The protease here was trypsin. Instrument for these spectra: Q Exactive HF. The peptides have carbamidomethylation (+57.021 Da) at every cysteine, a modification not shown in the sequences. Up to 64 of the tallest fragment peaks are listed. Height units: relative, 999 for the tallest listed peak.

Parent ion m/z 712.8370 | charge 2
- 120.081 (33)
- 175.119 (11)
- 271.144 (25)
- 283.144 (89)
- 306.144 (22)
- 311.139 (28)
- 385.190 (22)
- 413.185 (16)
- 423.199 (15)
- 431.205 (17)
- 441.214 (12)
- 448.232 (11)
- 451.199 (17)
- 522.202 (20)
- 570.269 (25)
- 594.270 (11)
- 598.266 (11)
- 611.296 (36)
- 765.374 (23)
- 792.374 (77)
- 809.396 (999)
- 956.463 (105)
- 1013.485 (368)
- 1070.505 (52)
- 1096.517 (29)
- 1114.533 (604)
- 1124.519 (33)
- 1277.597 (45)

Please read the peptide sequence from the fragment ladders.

The precursor, m/z 712.8370 with charge state 2+, has neutral mass 1423.659 Da.

The y-ion series, read from the C-terminus, with a start of 19.018 (water plus a proton):
y1 175.119: +156.101 = R
y3 448.232: +273.113 = a gap (could be C(+57.02) + L/I, or S + W, in either order)
y4 611.296: +163.064 = Y
y6 809.396: +198.100 = a gap (could be P + T, in either order)
y7 956.463: +147.067 = F
y8 1013.485: +57.022 = G
y9 1114.533: +101.048 = T
y10 1277.597: +163.064 = Y
MH+ - last y ion: 147.07 = F

What the steps support is FYTGF[198.100 Da]Y[273.113 Da]R; they leave the rest open.

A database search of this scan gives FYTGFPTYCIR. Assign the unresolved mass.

PT accounts for the 198.100 gap (calc. 198.100).
C[Carbamidomethyl]I accounts for the 273.113 gap (calc. 273.115).
Its calculated mass is 1423.659 Da, and the precursor gives 1423.659.

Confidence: 99%
Explained peaks:
120.081: Imm-F
175.119: y1
283.144: a2
306.144: int(TGF)
311.139: b2
431.205: y3-NH3
448.232: y3
451.199: b4-H2O
522.202: int(PTYC)
594.270: y4-NH3
598.266: b5-H2O
611.296: y4
792.374: y6-NH3
809.396: y6
956.463: y7
1013.485: y8
1096.517: y9-H2O
1114.533: y9
1277.597: y10